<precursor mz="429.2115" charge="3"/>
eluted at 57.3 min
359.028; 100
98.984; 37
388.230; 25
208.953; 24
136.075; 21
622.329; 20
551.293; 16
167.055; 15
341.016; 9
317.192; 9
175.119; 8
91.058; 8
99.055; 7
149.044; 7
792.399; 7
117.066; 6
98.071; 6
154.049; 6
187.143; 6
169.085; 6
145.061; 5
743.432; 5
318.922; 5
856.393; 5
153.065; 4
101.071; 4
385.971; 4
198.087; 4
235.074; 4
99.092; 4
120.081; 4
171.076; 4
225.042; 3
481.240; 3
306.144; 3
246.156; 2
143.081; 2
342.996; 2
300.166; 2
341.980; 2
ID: GSATLSM(ox)AYAAAR 0.99
Modified residues: oxidation on M7
Formula: C53H88N16O19S
Calculated monoisotopic mass: 1284.6132 Da
Precursor error: -0.4 ppm
Share of listed intensity explained: 32%
Bonds covered: 8 of 12
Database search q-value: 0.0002
Annotated peaks: a2 = 117.066, immonium Y = 136.075, b2 = 145.061, y1 = 175.119, b3-H2O = 198.087, y2 = 246.156, y3-NH3 = 300.166, int. AYA = 306.144, y3 = 317.192, y4 = 388.230, y5 = 551.293, y6 = 622.329, y8-CH4SO = 792.399, y8 = 856.393

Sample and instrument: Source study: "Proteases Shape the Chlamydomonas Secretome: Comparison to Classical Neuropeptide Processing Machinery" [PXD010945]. Material from Chlamydomonas reinhardtii was analysed. The sample: material: soluble secretome of mating gametes; extract: SDS-PAGE gel slice, tryptic digest. The peptides result from digestion with trypsin. Spectra were acquired on Orbitrap Fusion.